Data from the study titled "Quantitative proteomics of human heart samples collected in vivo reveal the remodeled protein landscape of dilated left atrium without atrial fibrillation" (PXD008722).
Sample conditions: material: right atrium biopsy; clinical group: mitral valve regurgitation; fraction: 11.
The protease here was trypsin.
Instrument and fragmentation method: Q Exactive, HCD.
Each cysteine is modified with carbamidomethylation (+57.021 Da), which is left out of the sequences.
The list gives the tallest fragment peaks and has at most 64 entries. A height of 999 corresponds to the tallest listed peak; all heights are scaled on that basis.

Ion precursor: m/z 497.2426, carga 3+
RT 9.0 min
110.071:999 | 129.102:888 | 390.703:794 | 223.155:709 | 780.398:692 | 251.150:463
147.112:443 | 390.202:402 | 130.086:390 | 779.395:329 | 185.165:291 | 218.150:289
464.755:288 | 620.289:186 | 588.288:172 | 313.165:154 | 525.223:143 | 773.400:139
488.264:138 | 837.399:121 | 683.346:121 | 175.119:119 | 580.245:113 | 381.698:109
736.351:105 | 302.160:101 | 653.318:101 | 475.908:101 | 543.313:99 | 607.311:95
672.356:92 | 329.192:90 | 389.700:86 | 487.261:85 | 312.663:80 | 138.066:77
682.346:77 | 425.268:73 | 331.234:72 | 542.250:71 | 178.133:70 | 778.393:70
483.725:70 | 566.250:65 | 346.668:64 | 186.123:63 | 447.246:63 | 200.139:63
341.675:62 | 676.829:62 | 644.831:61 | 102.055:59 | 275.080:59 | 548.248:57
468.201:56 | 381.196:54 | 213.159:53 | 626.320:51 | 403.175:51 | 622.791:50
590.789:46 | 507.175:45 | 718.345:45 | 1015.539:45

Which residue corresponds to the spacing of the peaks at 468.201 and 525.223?
The residue mass of glycine (G) is 57.021, which matches the gap of 57.022.

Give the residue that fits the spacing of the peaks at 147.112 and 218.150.
The residue matching the gap of 71.038 is alanine (A), residue mass 71.037.

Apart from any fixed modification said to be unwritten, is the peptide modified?
Yes, namely oxidation on M9.

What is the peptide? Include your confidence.
HICGGKTEM(ox)EIAK (secure, 99%)

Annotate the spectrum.
102.055 -> immonium E; 110.071 -> immonium H; 129.102 -> y1-H2O; 130.086 -> y1-NH3; 147.112 -> y1; 200.139 -> y2-H2O; 218.150 -> y2; 223.155 -> a2; 251.150 -> b2; 275.080 -> int(CGG); 331.234 -> y3; 403.175 -> int(CGGK); 468.201 -> b4; 475.908 -> prec-CH4SO+++; 507.175 -> int(TEM(ox)E); 525.223 -> b5; 543.313 -> y5-CH4SO; 580.245 -> b10++; 588.288 -> y11-CH4SO++; 607.311 -> y5; 620.289 -> y11++; 644.831 -> y12-CH4SO++; 653.318 -> b6; 672.356 -> y6-CH4SO; 676.829 -> y12++; 718.345 -> y6-H2O; 736.351 -> y6; 773.400 -> y7-CH4SO; 837.399 -> y7; 1015.539 -> y10-CH4SO